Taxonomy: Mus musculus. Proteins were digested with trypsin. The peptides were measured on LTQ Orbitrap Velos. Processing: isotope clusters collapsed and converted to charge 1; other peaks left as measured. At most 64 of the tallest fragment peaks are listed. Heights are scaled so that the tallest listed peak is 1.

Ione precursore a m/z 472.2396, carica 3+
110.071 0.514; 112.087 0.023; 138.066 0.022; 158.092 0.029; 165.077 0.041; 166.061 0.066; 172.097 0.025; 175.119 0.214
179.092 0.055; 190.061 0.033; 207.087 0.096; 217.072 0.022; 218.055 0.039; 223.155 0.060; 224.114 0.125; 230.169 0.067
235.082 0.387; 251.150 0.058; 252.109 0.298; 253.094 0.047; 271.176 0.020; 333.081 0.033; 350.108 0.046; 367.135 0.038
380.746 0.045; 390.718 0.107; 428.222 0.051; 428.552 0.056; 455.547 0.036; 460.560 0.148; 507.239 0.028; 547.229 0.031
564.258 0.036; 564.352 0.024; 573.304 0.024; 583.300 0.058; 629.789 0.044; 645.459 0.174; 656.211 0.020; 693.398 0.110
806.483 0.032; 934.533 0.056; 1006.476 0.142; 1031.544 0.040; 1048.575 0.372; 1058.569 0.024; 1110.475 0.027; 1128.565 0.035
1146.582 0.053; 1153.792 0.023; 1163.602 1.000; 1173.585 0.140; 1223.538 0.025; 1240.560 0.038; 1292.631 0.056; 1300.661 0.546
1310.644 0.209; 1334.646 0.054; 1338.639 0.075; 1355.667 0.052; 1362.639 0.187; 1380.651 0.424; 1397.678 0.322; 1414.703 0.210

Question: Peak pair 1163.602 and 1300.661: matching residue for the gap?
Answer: Between the peaks lies a gap of 137.059, matching histidine (H), for which the residue mass is 137.059.

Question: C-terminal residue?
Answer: R, arginine.

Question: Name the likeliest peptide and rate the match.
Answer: NHDNC(pam)DK(tmt)IR
Conf.: 99%

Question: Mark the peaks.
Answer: y1 = 175.119; y3 = 645.459; y4 2+ = 380.746; y5 = 934.533; y6 = 1048.575; y7 = 1163.602; y8 = 1300.661; b2 = 252.109; b3 = 367.135; b7 2+ = 564.258; y1-NH3 = 158.092; y2-NH3 = 271.176; y6-NH3 = 1031.544; y7-NH3 = 1146.582; y7-H2O 2+ = 573.304; b2-NH3 = 235.082; b3-NH3 = 350.108; b7-NH3 = 1110.475; a2 = 224.114; parent = 1414.703; internal HD = 253.094; immonium H = 110.071; immonium R-NH3 = 112.087; intact tag = 230.169

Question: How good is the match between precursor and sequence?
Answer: m/z (calc) = 472.2401; error = -1.1 ppm.